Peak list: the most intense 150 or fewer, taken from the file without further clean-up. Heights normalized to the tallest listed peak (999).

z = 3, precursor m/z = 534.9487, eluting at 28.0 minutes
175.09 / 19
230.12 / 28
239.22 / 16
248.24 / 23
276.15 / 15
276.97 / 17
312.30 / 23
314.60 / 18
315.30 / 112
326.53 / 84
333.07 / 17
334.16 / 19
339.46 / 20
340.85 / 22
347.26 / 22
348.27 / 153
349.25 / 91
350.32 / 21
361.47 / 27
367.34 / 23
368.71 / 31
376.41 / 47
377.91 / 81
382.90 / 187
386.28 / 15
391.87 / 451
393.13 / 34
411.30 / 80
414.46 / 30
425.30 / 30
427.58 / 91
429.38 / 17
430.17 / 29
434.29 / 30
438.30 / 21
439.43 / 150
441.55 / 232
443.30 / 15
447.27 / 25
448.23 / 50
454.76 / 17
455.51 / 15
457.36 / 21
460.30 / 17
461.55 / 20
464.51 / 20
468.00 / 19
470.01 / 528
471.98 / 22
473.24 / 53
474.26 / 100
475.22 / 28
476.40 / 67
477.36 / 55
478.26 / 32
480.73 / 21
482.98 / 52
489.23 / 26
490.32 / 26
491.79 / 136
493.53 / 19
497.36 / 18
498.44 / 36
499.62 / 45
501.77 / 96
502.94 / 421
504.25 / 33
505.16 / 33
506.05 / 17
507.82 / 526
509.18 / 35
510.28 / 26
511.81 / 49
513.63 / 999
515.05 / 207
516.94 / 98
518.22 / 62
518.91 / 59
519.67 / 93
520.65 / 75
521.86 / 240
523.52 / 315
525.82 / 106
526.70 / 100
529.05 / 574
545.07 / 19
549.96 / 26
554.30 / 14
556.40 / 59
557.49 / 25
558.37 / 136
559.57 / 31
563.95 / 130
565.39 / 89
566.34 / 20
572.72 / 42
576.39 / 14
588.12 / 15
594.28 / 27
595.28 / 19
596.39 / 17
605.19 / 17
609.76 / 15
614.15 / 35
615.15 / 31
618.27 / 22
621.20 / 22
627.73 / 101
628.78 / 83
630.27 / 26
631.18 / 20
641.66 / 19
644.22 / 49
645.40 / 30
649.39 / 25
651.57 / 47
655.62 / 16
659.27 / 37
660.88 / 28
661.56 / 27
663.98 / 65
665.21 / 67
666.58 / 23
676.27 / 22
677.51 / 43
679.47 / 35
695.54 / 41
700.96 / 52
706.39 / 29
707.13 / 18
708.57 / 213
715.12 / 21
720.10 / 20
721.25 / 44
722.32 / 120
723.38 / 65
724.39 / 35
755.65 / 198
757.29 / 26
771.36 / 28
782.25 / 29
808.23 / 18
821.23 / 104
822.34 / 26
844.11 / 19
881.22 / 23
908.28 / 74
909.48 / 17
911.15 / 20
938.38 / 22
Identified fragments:
529.05 → precursor-H2O+++
391.87 → b(5)++ or y(10)+++
523.52 → y(9)++
348.27 → b(4)++
439.43 → b(6)-H2O++
491.79 → b(7)++
558.37 → b(3)
821.23 → y(7)
474.26 → y(4)
565.39 → b(8)++
695.54 → b(4)
475.22 → y(4) M+1
822.34 → y(7) M+1
621.20 → y(5)
Proposed sequence: (+229.16)-SIQHSISM(+15.99)PAMR 70%; else (+229.16)-SIQHSISMPAM(+15.99)R 30%
Measured neutral mass: 1601.824 Da

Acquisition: The sample was obtained from Homo sapiens. Recorded for this sample: run type: fraction series; material: hiPSC-derived pancreatic endocrine cells and adult pancreatic islets (mixed in TMT pool); extract: basic pH reversed-phase peptide fraction. The protein sample was treated with trypsin for digestion. Instrument used: Orbitrap Fusion. Fragmentation used: CID. Fragments were measured at unit resolution, so match them within 0.5 m/z.